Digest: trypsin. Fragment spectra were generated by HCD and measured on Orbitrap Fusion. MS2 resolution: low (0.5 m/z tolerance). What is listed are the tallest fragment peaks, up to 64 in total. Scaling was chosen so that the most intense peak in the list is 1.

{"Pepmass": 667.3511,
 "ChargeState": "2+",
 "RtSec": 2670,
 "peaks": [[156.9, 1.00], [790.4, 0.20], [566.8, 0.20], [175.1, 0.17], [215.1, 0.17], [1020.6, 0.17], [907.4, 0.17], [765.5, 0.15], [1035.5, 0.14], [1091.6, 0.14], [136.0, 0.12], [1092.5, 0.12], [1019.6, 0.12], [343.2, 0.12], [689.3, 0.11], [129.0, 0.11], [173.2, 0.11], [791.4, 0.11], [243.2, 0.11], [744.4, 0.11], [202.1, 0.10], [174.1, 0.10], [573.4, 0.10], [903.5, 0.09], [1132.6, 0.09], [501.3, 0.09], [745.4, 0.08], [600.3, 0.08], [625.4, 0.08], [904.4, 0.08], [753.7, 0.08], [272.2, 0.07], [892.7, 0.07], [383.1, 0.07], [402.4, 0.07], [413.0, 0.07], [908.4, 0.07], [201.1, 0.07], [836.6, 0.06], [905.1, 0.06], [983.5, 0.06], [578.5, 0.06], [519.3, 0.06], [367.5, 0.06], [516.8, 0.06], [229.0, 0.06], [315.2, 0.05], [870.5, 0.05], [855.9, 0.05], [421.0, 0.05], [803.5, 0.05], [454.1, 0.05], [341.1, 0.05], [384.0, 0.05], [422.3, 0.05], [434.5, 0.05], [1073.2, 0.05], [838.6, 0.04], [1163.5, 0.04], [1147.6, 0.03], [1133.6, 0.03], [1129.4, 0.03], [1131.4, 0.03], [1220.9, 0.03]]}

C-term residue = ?
Residue: arginine (R).

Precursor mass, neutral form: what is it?
1332.688 Da, obtained as 2 × (m/z − 1.00728).

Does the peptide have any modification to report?
No reportable modification.

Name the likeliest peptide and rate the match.
LESTLTGLEQSR
Conf.: high, 99%

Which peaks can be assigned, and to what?
175.1 (y1); 519.3 (y4); 689.3 (y6); 790.4 (y7); 903.5 (y8); 1091.6 (y10); 243.2 (b2); 501.3 (y4-H2O); 215.1 (a2); 791.4 (y7 M+1); 1092.5 (y10 M+1)

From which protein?
Nesprin-1 (Syne1, Q6ZWR6), residues 1315 to 1326.

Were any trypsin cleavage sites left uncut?
No missed sites.

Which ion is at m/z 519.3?
The ion observed at m/z 519.3 is y4. It represents the last 4 residues (EQSR), charge 1+.